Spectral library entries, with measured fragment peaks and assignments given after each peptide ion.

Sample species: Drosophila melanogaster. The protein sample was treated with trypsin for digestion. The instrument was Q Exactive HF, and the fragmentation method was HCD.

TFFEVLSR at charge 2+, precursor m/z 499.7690
70.0660 <5>
72.0816 <10> [imm. V]
74.0609 <5> [a1]
84.0814 <5>
86.0972 <36> [imm. L/I]
88.0397 <3>
101.0716 <11>
110.0721 <3>
120.0813 <57> [imm. F]
129.1028 <8>
130.0657 <3>
130.0865 <6>
136.0761 <3>
147.1132 <11>
159.0917 <3>
175.0869 <3>
175.1192 <13> [y1]
177.1027 <5>
187.1445 <4>
189.1601 <6>
201.1237 <11> [internal LS]
218.6454 <27>
221.1289 <100> [a2]
235.1082 <49>
246.1807 <4>
249.1239 <25> [b2]
263.1023 <7>
277.1190 <11> [internal FE]
302.2450 <7>
375.2356 <8> [y3]
376.1864 <6> [internal FEV]
378.1295 <5>
450.2702 <6>
474.3036 <25> [y4]
490.2275 <3>
549.3391 <6>
603.3444 <25> [y5]
620.3734 <6>
735.4044 <12>
750.4161 <71> [y6]
Conf.: near certain, 99%

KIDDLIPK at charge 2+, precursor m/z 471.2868
70.0658 <31> [imm. P]
72.0816 <10>
84.0756 <3>
84.0814 <85> [imm. K-NH3]
86.0970 <43> [imm. L/I]
101.1076 <7> [a1]
110.0715 <2>
120.0812 <10>
129.1024 <65> [y1-H2O]
130.0860 <7> [y1-NH3]
136.0754 <7>
147.1126 <19> [y1]
175.1189 <3>
197.1645 <12>
214.1908 <5> [a2]
219.9821 <14>
220.0082 <4>
221.1281 <11>
225.1592 <2> [b2-NH3]
226.1548 <21> [y2-H2O]
244.1368 <3>
244.1654 <100> [y2]
288.2023 <3>
344.1444 <19> [internal IDD]
357.2120 <3> [b3]
426.2367 <4>
429.2315 <5>
454.2291 <3> [b4-H2O]
455.2134 <6> [b4-NH3]
457.2297 <15> [internal IDDL]
462.7724 <3> [prec-NH3^2]
540.3046 <2>
557.3297 <3> [a5]
568.2997 <6> [b5-NH3]
585.3212 <10> [b5]
670.4156 <9> [a6]
681.3807 <2> [b6-NH3]
694.3506 <8>
698.4068 <7> [b6]
700.3832 <7> [y6]
Conf.: near certain, 99%

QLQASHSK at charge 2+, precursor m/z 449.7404
70.0658 <7>
73.0475 <6>
84.0451 <9> [imm. Q-NH3]
84.0814 <12> [imm. K-NH3]
86.0970 <12> [imm. L/I]
98.9846 <6>
101.0715 <12> [a1]
110.0715 <5> [imm. H]
129.1024 <8> [y1-H2O]
147.1127 <8> [y1]
149.0747 <5>
158.0927 <7>
175.1191 <100>
196.1447 <6>
197.1288 <14>
208.9542 <4>
214.1547 <7> [a2]
234.1443 <7> [y2]
247.1113 <12>
275.1061 <13>
285.0102 <6>
292.0782 <8>
319.1069 <25>
319.1443 <10>
320.6564 <6> [y6-NH3^2]
336.1343 <6>
353.1850 <8> [b3-NH3]
355.0703 <18>
357.2233 <33>
363.0231 <8>
406.2111 <7>
409.1421 <5>
414.1814 <7>
418.1482 <5>
431.1940 <5>
432.1852 <12>
440.7346 <14> [prec-H2O^2]
458.2373 <5> [y4]
529.2748 <8> [y5]
640.3034 <5> [y6-NH3]
Conf.: near certain, 99%

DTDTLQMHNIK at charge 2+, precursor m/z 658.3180
110.0716 <13> [imm. H]
120.0810 <14>
129.1026 <31> [y1-H2O]
130.0862 <32> [y1-NH3]
136.0763 <28>
144.0657 <42>
147.1133 <60> [y1]
171.0767 <18>
189.0875 <80> [a2]
199.0720 <48> [b2-H2O]
217.0824 <75> [b2]
217.1336 <67>
219.4750 <71>
219.5012 <10>
228.1335 <13> [internal NI]
245.1288 <24>
252.1090 <18> [internal HN]
278.1133 <21>
284.1598 <9>
314.0982 <33> [b3-H2O]
331.1975 <24>
332.1080 <26> [b3]
374.1727 <18>
374.2400 <44> [y3]
383.1511 <9> [internal MHN]
412.2564 <100>
415.1448 <49> [b4-H2O]
433.1566 <47> [b4]
511.2983 <53> [y4]
528.2322 <21> [b5-H2O]
624.2941 <18>
642.3423 <56> [y5]
752.3882 <18>
753.3765 <31> [y6-NH3]
770.3975 <64> [y6]
883.4868 <44> [y7]
941.5042 <18>
984.5297 <27> [y8]
1070.5419 <21>
1099.5548 <25> [y9]
Conf.: near certain, 99%

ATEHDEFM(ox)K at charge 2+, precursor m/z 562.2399
84.0814 <70> [imm. K-NH3]
86.0971 <50>
100.0762 <18>
102.0556 <18> [imm. E]
110.0716 <39> [imm. H]
120.0811 <13> [imm. F]
129.1026 <100> [y1-H2O]
130.0866 <38> [y1-NH3]
145.0972 <23> [a2]
147.1131 <53> [y1]
155.0813 <20> [b2-H2O]
173.0918 <23> [b2]
219.4158 <20>
219.4429 <45>
230.1496 <8> [y2-CH4SO]
244.1662 <29>
253.0931 <7>
294.1478 <16> [y2]
379.6763 <29> [y6-CH4SO^2]
401.6714 <7>
411.6759 <24> [y6^2]
435.1927 <21>
439.1917 <7> [b4]
467.1904 <15> [y7-H2O^2]
494.7197 <14> [y8-CH4SO^2]
506.2661 <7>
506.7549 <19>
521.2352 <14>
526.7213 <14> [y8^2]
530.2437 <34> [prec-CH4SO^2]
554.2228 <14> [b5]
612.3463 <13>
621.2852 <18> [y5-CH4SO]
683.2617 <21> [b6]
685.2878 <8> [y5]
758.3464 <19> [y6-CH4SO]
822.3361 <17> [y6]
830.3337 <24> [b7]
887.3879 <14> [y7-CH4SO]
1012.5010 <15>
Conf.: near certain, 99%

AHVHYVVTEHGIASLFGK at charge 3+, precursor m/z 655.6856
136.0759 <26> [imm. Y]
147.1130 <20> [y1]
166.0615 <15>
181.1088 <16> [a2]
186.1242 <11> [y2-H2O]
192.0773 <23>
200.1397 <19>
204.1349 <37> [y2]
209.1038 <100> [b2]
219.3885 <26>
219.4156 <10>
237.1356 <21> [internal HV]
273.1347 <10> [internal HY-CO]
276.1017 <11>
301.1303 <17> [internal HY]
308.1720 <47> [b3]
351.2019 <27> [y3]
389.1858 <13>
400.1985 <17> [internal VHY]
445.2341 <13> [b4]
465.2648 <14> [y9^2]
543.3003 <19>
551.3190 <11> [y5]
580.3034 <11> [y11^2]
608.2974 <13> [b5]
615.8011 <23> [b11^2]
622.3588 <15> [y6]
707.3624 <17> [b6]
742.3785 <20> [b14-H2O^2]
774.4611 <11>
792.4666 <38> [y8]
829.4393 <16> [y15^2]
921.5460 <21>
929.5215 <18> [y9]
945.4805 <10>
988.5286 <11>
1036.5229 <13> [b9]
1085.5833 <19>
1258.6775 <11> [y12]
1708.3711 <12>
Conf.: near certain, 99%